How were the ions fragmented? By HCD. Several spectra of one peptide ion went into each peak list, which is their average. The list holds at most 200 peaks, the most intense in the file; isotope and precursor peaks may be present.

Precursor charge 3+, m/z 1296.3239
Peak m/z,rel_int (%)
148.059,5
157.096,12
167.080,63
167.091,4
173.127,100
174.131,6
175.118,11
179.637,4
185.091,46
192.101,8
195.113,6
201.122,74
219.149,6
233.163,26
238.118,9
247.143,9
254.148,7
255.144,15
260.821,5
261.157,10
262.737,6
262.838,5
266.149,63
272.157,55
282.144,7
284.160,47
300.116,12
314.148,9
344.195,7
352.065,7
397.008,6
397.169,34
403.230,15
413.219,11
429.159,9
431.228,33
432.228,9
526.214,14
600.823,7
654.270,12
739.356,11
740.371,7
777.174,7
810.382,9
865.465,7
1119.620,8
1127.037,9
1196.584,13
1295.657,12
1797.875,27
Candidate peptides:
1. TVAAPSVFIFPPSDEQLK[+162.0528]SGTASVVC[+57.0215]LLNNFYPR [toss-up]
Annotated peaks: {"173.127": "a2", "174.131": "a2 M+1", "175.118": "y1", "201.122": "b2", "254.148": "b3-H2O", "255.144": "y2-NH3", "266.149": "internal PSV-H2O", "272.157": "b3", "282.144": "internal PPS", "284.160": "internal PSV", "300.116": "internal PSD", "397.169": "internal PPSD", "429.159": "internal PSDE", "431.228": "internal PSVF", "432.228": "internal PSVF M+1", "526.214": "internal PPSDE", "654.270": "internal PPSDEQ", "810.382": "y6", "1196.584": "y9", "1797.875": "y16"}